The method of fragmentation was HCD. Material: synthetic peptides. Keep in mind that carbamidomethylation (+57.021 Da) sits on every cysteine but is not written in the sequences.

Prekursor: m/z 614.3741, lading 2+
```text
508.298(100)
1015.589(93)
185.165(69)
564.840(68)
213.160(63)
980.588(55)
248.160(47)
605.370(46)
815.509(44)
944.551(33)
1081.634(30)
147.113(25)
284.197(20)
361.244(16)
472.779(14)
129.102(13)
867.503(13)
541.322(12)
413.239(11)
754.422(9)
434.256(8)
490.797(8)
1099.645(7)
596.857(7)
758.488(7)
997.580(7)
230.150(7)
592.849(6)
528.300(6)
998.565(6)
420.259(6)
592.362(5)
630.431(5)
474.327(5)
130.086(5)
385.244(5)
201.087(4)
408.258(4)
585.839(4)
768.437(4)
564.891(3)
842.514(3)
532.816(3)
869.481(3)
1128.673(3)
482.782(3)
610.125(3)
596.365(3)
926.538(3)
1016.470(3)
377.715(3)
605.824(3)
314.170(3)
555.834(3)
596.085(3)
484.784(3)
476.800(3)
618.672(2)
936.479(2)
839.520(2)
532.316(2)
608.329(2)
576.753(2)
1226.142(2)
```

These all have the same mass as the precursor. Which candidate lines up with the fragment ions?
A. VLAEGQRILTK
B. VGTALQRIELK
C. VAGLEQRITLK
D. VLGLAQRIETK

A.

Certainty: 99%
Peaks accounted for:
508.30 → y9^2+
1015.59 → y9
185.17 → a2
564.84 → y10^2+
213.16 → b2
980.59 → b9
248.16 → y2
605.37 → prec-H2O^2+
815.51 → y7
944.55 → y8
1081.63 → b10
147.11 → y1
284.20 → b3
361.24 → y3
472.78 → y8^2+
129.10 → y1-H2O
867.50 → b8
541.32 → b10^2+
413.24 → b4
754.42 → b7
434.26 → b8^2+
490.80 → b9^2+
758.49 → y6
997.58 → y9-H2O
230.15 → y2-H2O
998.57 → y9-NH3
630.43 → y5
474.33 → y4
130.09 → y1-NH3
385.24 → a4
201.09 → internal-AE
408.26 → y7^2+
1128.67 → y10
926.54 → y8-H2O
377.72 → b7^2+
314.17 → internal-LAE
555.83 → y10-H2O^2+
532.32 → b10-H2O^2+